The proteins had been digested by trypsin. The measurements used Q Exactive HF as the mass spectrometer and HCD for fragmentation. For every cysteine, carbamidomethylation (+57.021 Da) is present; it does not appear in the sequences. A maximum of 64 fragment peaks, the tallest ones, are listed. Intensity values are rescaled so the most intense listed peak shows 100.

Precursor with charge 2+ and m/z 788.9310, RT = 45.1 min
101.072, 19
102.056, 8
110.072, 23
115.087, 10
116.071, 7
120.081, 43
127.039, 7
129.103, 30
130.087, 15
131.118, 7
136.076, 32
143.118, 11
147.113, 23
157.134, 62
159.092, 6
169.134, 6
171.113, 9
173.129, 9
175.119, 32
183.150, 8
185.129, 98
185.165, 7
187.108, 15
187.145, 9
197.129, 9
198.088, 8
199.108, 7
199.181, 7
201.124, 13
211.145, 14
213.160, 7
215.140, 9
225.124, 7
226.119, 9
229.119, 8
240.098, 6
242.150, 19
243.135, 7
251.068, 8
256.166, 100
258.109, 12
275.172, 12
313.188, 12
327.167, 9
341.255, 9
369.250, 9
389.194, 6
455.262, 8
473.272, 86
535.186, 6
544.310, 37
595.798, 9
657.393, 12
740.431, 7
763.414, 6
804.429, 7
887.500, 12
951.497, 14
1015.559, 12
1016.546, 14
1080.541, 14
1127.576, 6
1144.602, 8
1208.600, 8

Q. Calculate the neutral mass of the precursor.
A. With 1.00728 as the proton mass, (m/z − 1.00728) × 2 = 1575.847 Da.

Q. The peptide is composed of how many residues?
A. It has 15 residues.

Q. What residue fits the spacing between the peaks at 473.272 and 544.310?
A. The gap is 71.038, which matches alanine (A), residue mass 71.037.

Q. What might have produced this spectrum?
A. ALALQEFM(+15.99)IAPTGAK
Estimated confidence: firm

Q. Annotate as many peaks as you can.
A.
147.11 y(1)
275.17 y(3)
473.27 y(5)
544.31 y(6)
657.39 y(7)
804.43 y(8)
951.50 y(9)
1080.54 y(10)
1208.60 y(11)
185.13 b(2)
256.17 b(3)
369.25 b(4)
129.10 y(1)-H2O
130.09 y(1)-NH3
201.12 y(2)-NH3
455.26 y(5)-H2O
740.43 y(8)-CH4SO
887.50 y(9)-CH4SO
1016.55 y(10)-CH4SO
1144.60 y(11)-CH4SO
595.80 y(11)-H2O++
157.13 a(2)
341.26 a(4)
171.11 PT-CO internal
199.11 PT internal
240.10 QE-H2O internal
242.15 LQ internal
258.11 QE internal
313.19 ALQ internal
327.17 APTG internal
101.07 immonium Q
102.06 immonium E
120.08 immonium F

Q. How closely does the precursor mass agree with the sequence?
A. Theoretical m/z = 788.9238, thus error = +9.1 ppm.